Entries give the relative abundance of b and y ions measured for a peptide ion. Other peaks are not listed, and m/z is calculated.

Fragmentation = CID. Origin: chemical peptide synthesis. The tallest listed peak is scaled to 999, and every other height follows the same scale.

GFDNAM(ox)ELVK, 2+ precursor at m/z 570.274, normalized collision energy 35
#1 mz = 205.097 | rel_int = 185 | assignment = b2
#2 mz = 246.181 | rel_int = 228 | assignment = y2
#3 mz = 318.175 | rel_int = 1 | assignment = y5²⁺
#4 mz = 320.124 | rel_int = 186 | assignment = b3
#5 mz = 359.265 | rel_int = 128 | assignment = y3
#6 mz = 410.715 | rel_int = 1 | assignment = y7²⁺
#7 mz = 434.167 | rel_int = 96 | assignment = b4
#8 mz = 488.308 | rel_int = 507 | assignment = y4
#9 mz = 505.204 | rel_int = 202 | assignment = b5
#10 mz = 635.343 | rel_int = 807 | assignment = y5
#11 mz = 652.240 | rel_int = 58 | assignment = b6
#12 mz = 706.380 | rel_int = 428 | assignment = y6
#13 mz = 781.282 | rel_int = 41 | assignment = b7
#14 mz = 820.423 | rel_int = 491 | assignment = y7
#15 mz = 894.366 | rel_int = 189 | assignment = b8
#16 mz = 935.450 | rel_int = 999 | assignment = y8
#17 mz = 993.435 | rel_int = 666 | assignment = b9

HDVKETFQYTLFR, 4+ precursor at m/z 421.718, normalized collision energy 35
#1 mz = 127.050 | rel_int = 2 | assignment = b2²⁺
#2 mz = 161.597 | rel_int = 11 | assignment = y2²⁺
#3 mz = 175.119 | rel_int = 140 | assignment = y1
#4 mz = 218.139 | rel_int = 100 | assignment = y3²⁺
#5 mz = 237.454 | rel_int = 57 | assignment = b6³⁺
#6 mz = 240.632 | rel_int = 67 | assignment = b4²⁺
#7 mz = 253.093 | rel_int = 537 | assignment = b2
#8 mz = 268.663 | rel_int = 133 | assignment = y4²⁺
#9 mz = 286.477 | rel_int = 34 | assignment = b7³⁺
#10 mz = 305.153 | rel_int = 117 | assignment = b5²⁺
#11 mz = 322.187 | rel_int = 574 | assignment = y2
#12 mz = 329.163 | rel_int = 215 | assignment = b8³⁺
#13 mz = 350.195 | rel_int = 136 | assignment = y5²⁺
#14 mz = 352.162 | rel_int = 116 | assignment = b3
#15 mz = 383.517 | rel_int = 214 | assignment = b9³⁺
#16 mz = 414.224 | rel_int = 131 | assignment = y6²⁺
#17 mz = 417.200 | rel_int = 44 | assignment = b10³⁺
#18 mz = 429.211 | rel_int = 164 | assignment = b7²⁺
#19 mz = 435.271 | rel_int = 811 | assignment = y3
#20 mz = 454.894 | rel_int = 45 | assignment = b11³⁺
#21 mz = 480.257 | rel_int = 342 | assignment = b4
#22 mz = 493.241 | rel_int = 780 | assignment = b8²⁺
#23 mz = 503.917 | rel_int = 31 | assignment = b12³⁺
#24 mz = 516.268 | rel_int = 96 | assignment = y12³⁺
#25 mz = 536.319 | rel_int = 369 | assignment = y4
#26 mz = 538.282 | rel_int = 35 | assignment = y8²⁺
#27 mz = 574.772 | rel_int = 999 | assignment = b9²⁺
#28 mz = 602.803 | rel_int = 35 | assignment = y9²⁺
#29 mz = 609.299 | rel_int = 27 | assignment = b5
#30 mz = 625.296 | rel_int = 348 | assignment = b10²⁺
#31 mz = 699.382 | rel_int = 142 | assignment = y5
#32 mz = 710.347 | rel_int = 13 | assignment = b6
#33 mz = 716.385 | rel_int = 6 | assignment = y11²⁺
#34 mz = 755.372 | rel_int = 9 | assignment = b12²⁺
#35 mz = 857.415 | rel_int = 4 | assignment = b7
#36 mz = 974.509 | rel_int = 3 | assignment = y7
#37 mz = 985.474 | rel_int = 3 | assignment = b8

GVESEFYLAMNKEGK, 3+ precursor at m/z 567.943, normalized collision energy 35
#1 mz = 167.092 | rel_int = 1 | assignment = y3²⁺
#2 mz = 204.134 | rel_int = 3 | assignment = y2
#3 mz = 231.140 | rel_int = 1 | assignment = y4²⁺
#4 mz = 286.140 | rel_int = 9 | assignment = b3
#5 mz = 288.161 | rel_int = 1 | assignment = y5²⁺
#6 mz = 333.177 | rel_int = 1 | assignment = y3
#7 mz = 353.681 | rel_int = 2 | assignment = y6²⁺
#8 mz = 373.172 | rel_int = 4 | assignment = b4
#9 mz = 389.200 | rel_int = 6 | assignment = y7²⁺
#10 mz = 445.742 | rel_int = 7 | assignment = y8²⁺
#11 mz = 461.272 | rel_int = 1 | assignment = y4
#12 mz = 502.214 | rel_int = 6 | assignment = b5
#13 mz = 527.273 | rel_int = 16 | assignment = y9²⁺
#14 mz = 575.315 | rel_int = 1 | assignment = y5
#15 mz = 600.808 | rel_int = 38 | assignment = y10²⁺
#16 mz = 649.283 | rel_int = 2 | assignment = b6
#17 mz = 665.329 | rel_int = 28 | assignment = y11²⁺
#18 mz = 685.326 | rel_int = 2 | assignment = b12²⁺
#19 mz = 706.355 | rel_int = 3 | assignment = y6
#20 mz = 708.845 | rel_int = 237 | assignment = y12²⁺
#21 mz = 749.848 | rel_int = 3 | assignment = b13²⁺
#22 mz = 773.366 | rel_int = 999 | assignment = y13²⁺
#23 mz = 777.392 | rel_int = 3 | assignment = y7
#24 mz = 778.359 | rel_int = 4 | assignment = b14²⁺
#25 mz = 812.346 | rel_int = 1 | assignment = b7
#26 mz = 822.901 | rel_int = 2 | assignment = y14²⁺
#27 mz = 890.476 | rel_int = 1 | assignment = y8
#28 mz = 925.430 | rel_int = 1 | assignment = b8
#29 mz = 996.467 | rel_int = 1 | assignment = b9
#30 mz = 1053.540 | rel_int = 1 | assignment = y9
#31 mz = 1127.508 | rel_int = 1 | assignment = b10
#32 mz = 1200.608 | rel_int = 1 | assignment = y10
#33 mz = 1241.551 | rel_int = 1 | assignment = b11
#34 mz = 1329.651 | rel_int = 1 | assignment = y11

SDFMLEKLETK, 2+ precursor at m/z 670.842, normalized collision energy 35
#1 mz = 203.066 | rel_int = 41 | assignment = b2
#2 mz = 248.160 | rel_int = 253 | assignment = y2
#3 mz = 350.135 | rel_int = 205 | assignment = b3
#4 mz = 374.216 | rel_int = 12 | assignment = y6²⁺
#5 mz = 377.203 | rel_int = 49 | assignment = y3
#6 mz = 426.202 | rel_int = 16 | assignment = b7²⁺
#7 mz = 430.758 | rel_int = 36 | assignment = y7²⁺
#8 mz = 481.175 | rel_int = 69 | assignment = b4
#9 mz = 482.744 | rel_int = 36 | assignment = b8²⁺
#10 mz = 490.287 | rel_int = 218 | assignment = y4
#11 mz = 496.278 | rel_int = 156 | assignment = y8²⁺
#12 mz = 547.265 | rel_int = 42 | assignment = b9²⁺
#13 mz = 569.812 | rel_int = 999 | assignment = y9²⁺
#14 mz = 594.259 | rel_int = 115 | assignment = b5
#15 mz = 597.789 | rel_int = 50 | assignment = b10²⁺
#16 mz = 618.382 | rel_int = 296 | assignment = y5
#17 mz = 627.326 | rel_int = 221 | assignment = y10²⁺
#18 mz = 723.302 | rel_int = 107 | assignment = b6
#19 mz = 747.425 | rel_int = 446 | assignment = y6
#20 mz = 851.397 | rel_int = 56 | assignment = b7
#21 mz = 860.509 | rel_int = 515 | assignment = y7
#22 mz = 964.481 | rel_int = 109 | assignment = b8
#23 mz = 991.549 | rel_int = 236 | assignment = y8
#24 mz = 1093.523 | rel_int = 487 | assignment = b9
#25 mz = 1138.618 | rel_int = 24 | assignment = y9
#26 mz = 1194.571 | rel_int = 88 | assignment = b10

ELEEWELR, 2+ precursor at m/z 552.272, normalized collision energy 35
#1 mz = 175.119 | rel_int = 126 | assignment = y1
#2 mz = 243.134 | rel_int = 52 | assignment = b2
#3 mz = 288.203 | rel_int = 472 | assignment = y2
#4 mz = 302.166 | rel_int = 14 | assignment = y4²⁺
#5 mz = 366.687 | rel_int = 19 | assignment = y5²⁺
#6 mz = 372.177 | rel_int = 32 | assignment = b3
#7 mz = 417.246 | rel_int = 960 | assignment = y3
#8 mz = 431.209 | rel_int = 109 | assignment = y6²⁺
#9 mz = 487.751 | rel_int = 10 | assignment = y7²⁺
#10 mz = 501.219 | rel_int = 42 | assignment = b4
#11 mz = 603.325 | rel_int = 999 | assignment = y4
#12 mz = 687.298 | rel_int = 26 | assignment = b5
#13 mz = 732.367 | rel_int = 413 | assignment = y5
#14 mz = 816.341 | rel_int = 39 | assignment = b6
#15 mz = 861.410 | rel_int = 281 | assignment = y6
#16 mz = 929.425 | rel_int = 32 | assignment = b7
#17 mz = 974.494 | rel_int = 4 | assignment = y7

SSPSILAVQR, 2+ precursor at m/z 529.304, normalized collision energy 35
#1 mz = 175.071 | rel_int = 1 | assignment = b2
#2 mz = 175.119 | rel_int = 1 | assignment = y1
#3 mz = 393.745 | rel_int = 2 | assignment = y7²⁺
#4 mz = 402.246 | rel_int = 3 | assignment = y3
#5 mz = 442.272 | rel_int = 999 | assignment = y8²⁺
#6 mz = 472.240 | rel_int = 203 | assignment = b5
#7 mz = 473.283 | rel_int = 685 | assignment = y4
#8 mz = 485.788 | rel_int = 23 | assignment = y9²⁺
#9 mz = 585.324 | rel_int = 287 | assignment = b6
#10 mz = 586.367 | rel_int = 981 | assignment = y5
#11 mz = 656.361 | rel_int = 166 | assignment = b7
#12 mz = 699.451 | rel_int = 135 | assignment = y6
#13 mz = 755.430 | rel_int = 108 | assignment = b8
#14 mz = 786.483 | rel_int = 114 | assignment = y7
#15 mz = 883.488 | rel_int = 314 | assignment = b9
#16 mz = 883.536 | rel_int = 314 | assignment = y8
#17 mz = 970.568 | rel_int = 1 | assignment = y9

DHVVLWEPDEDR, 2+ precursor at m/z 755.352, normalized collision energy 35
#1 mz = 253.093 | rel_int = 198 | assignment = b2
#2 mz = 290.146 | rel_int = 37 | assignment = y2
#3 mz = 352.162 | rel_int = 417 | assignment = b3
#4 mz = 419.188 | rel_int = 71 | assignment = y3
#5 mz = 440.222 | rel_int = 1 | assignment = b7²⁺
#6 mz = 451.230 | rel_int = 366 | assignment = b4
#7 mz = 473.699 | rel_int = 2 | assignment = y7²⁺
#8 mz = 530.241 | rel_int = 6 | assignment = y8²⁺
#9 mz = 534.215 | rel_int = 24 | assignment = y4
#10 mz = 546.261 | rel_int = 57 | assignment = b9²⁺
#11 mz = 564.314 | rel_int = 535 | assignment = b5
#12 mz = 579.775 | rel_int = 4 | assignment = y9²⁺
#13 mz = 629.309 | rel_int = 7 | assignment = y10²⁺
#14 mz = 631.268 | rel_int = 590 | assignment = y5
#15 mz = 668.296 | rel_int = 13 | assignment = b11²⁺
#16 mz = 697.839 | rel_int = 179 | assignment = y11²⁺
#17 mz = 750.393 | rel_int = 17 | assignment = b6
#18 mz = 760.311 | rel_int = 78 | assignment = y6
#19 mz = 879.436 | rel_int = 358 | assignment = b7
#20 mz = 946.390 | rel_int = 999 | assignment = y7
#21 mz = 976.489 | rel_int = 12 | assignment = b8
#22 mz = 1059.474 | rel_int = 694 | assignment = y8
#23 mz = 1091.516 | rel_int = 40 | assignment = b9
#24 mz = 1158.543 | rel_int = 558 | assignment = y9
#25 mz = 1220.558 | rel_int = 26 | assignment = b10
#26 mz = 1257.611 | rel_int = 223 | assignment = y10
#27 mz = 1335.585 | rel_int = 31 | assignment = b11
#28 mz = 1394.670 | rel_int = 1 | assignment = y11

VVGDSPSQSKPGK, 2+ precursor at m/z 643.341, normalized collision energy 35
#1 mz = 199.144 | rel_int = 62 | assignment = b2
#2 mz = 204.134 | rel_int = 22 | assignment = y2
#3 mz = 256.166 | rel_int = 15 | assignment = b3
#4 mz = 301.187 | rel_int = 394 | assignment = y3
#5 mz = 322.690 | rel_int = 1 | assignment = y6²⁺
#6 mz = 366.206 | rel_int = 8 | assignment = y7²⁺
#7 mz = 371.193 | rel_int = 106 | assignment = b4
#8 mz = 414.732 | rel_int = 112 | assignment = y8²⁺
#9 mz = 429.282 | rel_int = 56 | assignment = y4
#10 mz = 458.225 | rel_int = 450 | assignment = b5
#11 mz = 458.248 | rel_int = 450 | assignment = y9²⁺
#12 mz = 493.251 | rel_int = 2 | assignment = b10²⁺
#13 mz = 516.314 | rel_int = 172 | assignment = y5
#14 mz = 544.273 | rel_int = 999 | assignment = y11²⁺
#15 mz = 555.277 | rel_int = 12 | assignment = b6
#16 mz = 570.288 | rel_int = 7 | assignment = b12²⁺
#17 mz = 593.807 | rel_int = 340 | assignment = y12²⁺
#18 mz = 731.405 | rel_int = 61 | assignment = y7
#19 mz = 770.368 | rel_int = 74 | assignment = b8
#20 mz = 828.457 | rel_int = 569 | assignment = y8
#21 mz = 857.400 | rel_int = 62 | assignment = b9
#22 mz = 915.489 | rel_int = 437 | assignment = y9
#23 mz = 985.495 | rel_int = 290 | assignment = b10
#24 mz = 1030.516 | rel_int = 45 | assignment = y10
#25 mz = 1082.548 | rel_int = 13 | assignment = b11
#26 mz = 1087.538 | rel_int = 495 | assignment = y11
#27 mz = 1139.569 | rel_int = 15 | assignment = b12
#28 mz = 1186.606 | rel_int = 9 | assignment = y12

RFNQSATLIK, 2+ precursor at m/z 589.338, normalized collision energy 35
#1 mz = 260.197 | rel_int = 135 | assignment = y2
#2 mz = 273.186 | rel_int = 1 | assignment = y5²⁺
#3 mz = 304.177 | rel_int = 11 | assignment = b2
#4 mz = 316.703 | rel_int = 2 | assignment = y6²⁺
#5 mz = 317.159 | rel_int = 2 | assignment = b5²⁺
#6 mz = 373.281 | rel_int = 54 | assignment = y3
#7 mz = 380.732 | rel_int = 10 | assignment = y7²⁺
#8 mz = 403.201 | rel_int = 60 | assignment = b7²⁺
#9 mz = 418.220 | rel_int = 20 | assignment = b3
#10 mz = 437.753 | rel_int = 17 | assignment = y8²⁺
#11 mz = 459.743 | rel_int = 96 | assignment = b8²⁺
#12 mz = 474.329 | rel_int = 59 | assignment = y4
#13 mz = 511.287 | rel_int = 15 | assignment = y9²⁺
#14 mz = 516.285 | rel_int = 61 | assignment = b9²⁺
#15 mz = 545.366 | rel_int = 28 | assignment = y5
#16 mz = 546.278 | rel_int = 82 | assignment = b4
#17 mz = 632.398 | rel_int = 41 | assignment = y6
#18 mz = 633.310 | rel_int = 25 | assignment = b5
#19 mz = 704.347 | rel_int = 87 | assignment = b6
#20 mz = 760.456 | rel_int = 18 | assignment = y7
#21 mz = 805.395 | rel_int = 256 | assignment = b7
#22 mz = 874.499 | rel_int = 59 | assignment = y8
#23 mz = 918.479 | rel_int = 999 | assignment = b8
#24 mz = 1021.568 | rel_int = 28 | assignment = y9
#25 mz = 1031.563 | rel_int = 978 | assignment = b9

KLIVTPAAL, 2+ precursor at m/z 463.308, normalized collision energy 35
#1 mz = 132.102 | rel_int = 15 | assignment = y1
#2 mz = 203.139 | rel_int = 92 | assignment = y2
#3 mz = 242.186 | rel_int = 12 | assignment = b2
#4 mz = 274.176 | rel_int = 5 | assignment = y3
#5 mz = 278.197 | rel_int = 1 | assignment = b5²⁺
#6 mz = 326.723 | rel_int = 6 | assignment = b6²⁺
#7 mz = 355.270 | rel_int = 78 | assignment = b3
#8 mz = 362.242 | rel_int = 77 | assignment = b7²⁺
#9 mz = 371.229 | rel_int = 281 | assignment = y4
#10 mz = 397.760 | rel_int = 267 | assignment = b8²⁺
#11 mz = 454.339 | rel_int = 999 | assignment = b4
#12 mz = 472.277 | rel_int = 418 | assignment = y5
#13 mz = 555.386 | rel_int = 253 | assignment = b5
#14 mz = 571.345 | rel_int = 68 | assignment = y6
#15 mz = 652.439 | rel_int = 9 | assignment = b6
#16 mz = 684.429 | rel_int = 21 | assignment = y7
#17 mz = 723.476 | rel_int = 222 | assignment = b7
#18 mz = 794.513 | rel_int = 393 | assignment = b8
#19 mz = 797.513 | rel_int = 3 | assignment = y8

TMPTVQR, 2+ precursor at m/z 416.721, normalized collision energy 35
#1 mz = 175.119 | rel_int = 10 | assignment = y1
#2 mz = 233.095 | rel_int = 314 | assignment = b2
#3 mz = 300.677 | rel_int = 741 | assignment = y5²⁺
#4 mz = 303.178 | rel_int = 8 | assignment = y2
#5 mz = 330.148 | rel_int = 2 | assignment = b3
#6 mz = 366.197 | rel_int = 5 | assignment = y6²⁺
#7 mz = 402.246 | rel_int = 11 | assignment = y3
#8 mz = 431.196 | rel_int = 3 | assignment = b4
#9 mz = 503.294 | rel_int = 11 | assignment = y4
#10 mz = 530.264 | rel_int = 4 | assignment = b5
#11 mz = 600.346 | rel_int = 999 | assignment = y5
#12 mz = 658.323 | rel_int = 8 | assignment = b6
#13 mz = 731.387 | rel_int = 1 | assignment = y6

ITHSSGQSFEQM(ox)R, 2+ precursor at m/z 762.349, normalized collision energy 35
#1 mz = 322.154 | rel_int = 32 | assignment = y2
#2 mz = 352.198 | rel_int = 130 | assignment = b3
#3 mz = 356.175 | rel_int = 15 | assignment = b7²⁺
#4 mz = 407.182 | rel_int = 12 | assignment = y6²⁺
#5 mz = 439.230 | rel_int = 130 | assignment = b4
#6 mz = 450.213 | rel_int = 35 | assignment = y3
#7 mz = 473.225 | rel_int = 14 | assignment = b9²⁺
#8 mz = 526.262 | rel_int = 42 | assignment = b5
#9 mz = 543.238 | rel_int = 14 | assignment = y9²⁺
#10 mz = 579.255 | rel_int = 154 | assignment = y4
#11 mz = 583.283 | rel_int = 24 | assignment = b6
#12 mz = 655.283 | rel_int = 999 | assignment = y11²⁺
#13 mz = 705.807 | rel_int = 241 | assignment = y12²⁺
#14 mz = 711.342 | rel_int = 181 | assignment = b7
#15 mz = 726.324 | rel_int = 331 | assignment = y5
#16 mz = 798.374 | rel_int = 55 | assignment = b8
#17 mz = 813.356 | rel_int = 317 | assignment = y6
#18 mz = 941.415 | rel_int = 58 | assignment = y7
#19 mz = 945.442 | rel_int = 152 | assignment = b9
#20 mz = 998.436 | rel_int = 366 | assignment = y8
#21 mz = 1074.485 | rel_int = 109 | assignment = b10
#22 mz = 1085.468 | rel_int = 333 | assignment = y9
#23 mz = 1349.579 | rel_int = 76 | assignment = b12

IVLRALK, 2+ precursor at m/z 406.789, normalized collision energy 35
#1 mz = 147.113 | rel_int = 103 | assignment = y1
#2 mz = 213.160 | rel_int = 194 | assignment = b2
#3 mz = 260.197 | rel_int = 24 | assignment = y2
#4 mz = 300.713 | rel_int = 46 | assignment = y5²⁺
#5 mz = 326.244 | rel_int = 8 | assignment = b3
#6 mz = 331.234 | rel_int = 19 | assignment = y3
#7 mz = 333.737 | rel_int = 6 | assignment = b6²⁺
#8 mz = 350.247 | rel_int = 132 | assignment = y6²⁺
#9 mz = 482.345 | rel_int = 32 | assignment = b4
#10 mz = 487.335 | rel_int = 80 | assignment = y4
#11 mz = 553.382 | rel_int = 66 | assignment = b5
#12 mz = 600.419 | rel_int = 999 | assignment = y5
#13 mz = 666.466 | rel_int = 521 | assignment = b6
#14 mz = 699.488 | rel_int = 151 | assignment = y6